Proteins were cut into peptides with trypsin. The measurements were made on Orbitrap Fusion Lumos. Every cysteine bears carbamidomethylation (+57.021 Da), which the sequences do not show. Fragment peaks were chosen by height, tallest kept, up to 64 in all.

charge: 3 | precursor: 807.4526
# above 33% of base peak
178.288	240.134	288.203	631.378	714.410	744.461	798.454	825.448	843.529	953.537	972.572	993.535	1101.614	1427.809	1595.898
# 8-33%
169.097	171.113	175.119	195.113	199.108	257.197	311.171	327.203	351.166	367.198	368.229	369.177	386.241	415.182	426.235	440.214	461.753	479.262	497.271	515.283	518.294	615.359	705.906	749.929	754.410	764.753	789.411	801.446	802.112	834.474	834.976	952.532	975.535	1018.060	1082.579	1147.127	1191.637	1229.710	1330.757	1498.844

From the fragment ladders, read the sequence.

Charge 3+ and m/z 807.4526 put the neutral mass of the precursor at 2419.336 Da.

y series, read from the C-terminus, beginning at water plus a proton (19.018):
y1 175.119: +156.101 = R
y2 288.203: +113.084 = L/I
y4 518.294: +230.091 = a gap that could be E + T, or M + V
y5 631.378: +113.084 = L/I
y6 744.461: +113.083 = L/I
y7 843.529: +99.068 = V
y8 972.572: +129.043 = E
y9 1101.614: +129.042 = E
y10 1229.710: +128.096 = K
y11 1330.757: +101.047 = T
y12 1427.809: +97.052 = P
y13 1498.844: +71.035 = A
y14 1595.898: +97.054 = P
From the end of the y ladder to the whole peptide (MH+): 824.45 = a gap, left open

Series: b; read from: N-terminus; start: a proton (1.007):
b2 257.197: +256.190 = a gap consistent with K + K
b3 386.241: +129.044 = E
b4 515.283: +129.042 = E
b(n) 754.410: +239.127 = a gap, left open
b(n) 825.448: +71.038 = A
b(n) 993.535: +168.087 = a gap that could be A + P
b(n) 1191.637: +198.102 = a gap that could be P + T

Result: [gap 256.190]EE[gap 239.127]APAPTKEEVLL[gap 230.091]LR, incomplete where a mass is shown. Read L as L or I.

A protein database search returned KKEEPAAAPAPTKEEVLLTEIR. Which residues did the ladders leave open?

256.190 Da is KK, whose residues add up to 256.190.
239.127 Da is PAA, whose residues add up to 239.127.
230.091 Da is TE, whose residues add up to 230.090.
Its calculated mass is 2419.332 Da, and the precursor gives 2419.336.

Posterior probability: 99%
Peak annotations: 175.119 (y1); 288.203 (y2); 518.294 (y4); 631.378 (y5); 744.461 (y6); 843.529 (y7); 972.572 (y8); 1101.614 (y9); 1229.710 (y10); 615.359 (y10++); 1330.757 (y11); 1427.809 (y12); 714.410 (y12++); 1498.844 (y13); 749.929 (y13++); 1595.898 (y14); 798.454 (y14++); 953.537 (y18++); 1018.060 (y19++); 1082.579 (y20++); 764.753 (y21+++); 257.197 (b2); 386.241 (b3); 515.283 (b4); 754.410 (b7); 825.448 (b8); 461.753 (b9++); 993.535 (b10); 497.271 (b10++); 1191.637 (b12); 789.411 (b15++); 368.229 (b3-H2O); 975.535 (b10-H2O); 801.446 (precursor-H2O+++); 169.097 (PA internal); 171.113 (PT-CO internal); 199.108 (PT internal); 240.134 (PAA internal); 311.171 (PAAA internal); 327.203 (PTK internal); 367.198 (PAPT internal); 369.177 (EPAA internal); 479.262 (PAAAPA internal)